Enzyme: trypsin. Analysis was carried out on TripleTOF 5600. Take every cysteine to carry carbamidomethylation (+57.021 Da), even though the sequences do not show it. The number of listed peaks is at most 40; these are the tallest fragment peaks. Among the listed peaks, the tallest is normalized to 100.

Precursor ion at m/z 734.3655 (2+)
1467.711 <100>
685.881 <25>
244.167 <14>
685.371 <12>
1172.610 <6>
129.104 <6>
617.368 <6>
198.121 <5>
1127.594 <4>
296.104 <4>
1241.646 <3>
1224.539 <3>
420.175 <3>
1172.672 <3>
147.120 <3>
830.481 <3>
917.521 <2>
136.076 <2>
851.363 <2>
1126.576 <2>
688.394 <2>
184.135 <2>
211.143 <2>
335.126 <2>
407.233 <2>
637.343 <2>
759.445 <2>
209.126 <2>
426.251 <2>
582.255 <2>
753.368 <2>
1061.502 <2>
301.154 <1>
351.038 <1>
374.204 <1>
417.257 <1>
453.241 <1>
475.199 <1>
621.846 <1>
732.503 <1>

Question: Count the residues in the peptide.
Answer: 14 amino acid residues.

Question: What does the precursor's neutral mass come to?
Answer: 1466.716 Da [(m/z − 1.00728) × 2].

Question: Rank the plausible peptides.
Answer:
#1 KS(ph)PSASAAAPLYPK - highly likely, 95%

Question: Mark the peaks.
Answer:
244.17 y2
685.37 prec-98^2
1172.61 y12
129.10 y1-18
617.37 y5
198.12 b2-98
296.10 b2
1241.65 y13-98
830.48 y8
917.52 y9
136.08 imm Y
851.36 b9
1126.58 b12-98
688.39 y6
407.23 y3
759.45 y7
1061.50 b11
301.15 ASAA internal
453.24 b5-98

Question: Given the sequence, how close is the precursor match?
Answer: From the calculated m/z, 734.3658, an error of -0.4 ppm follows.

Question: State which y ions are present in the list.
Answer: y2, y3, y5, y6, y7, y8, y9 and y12.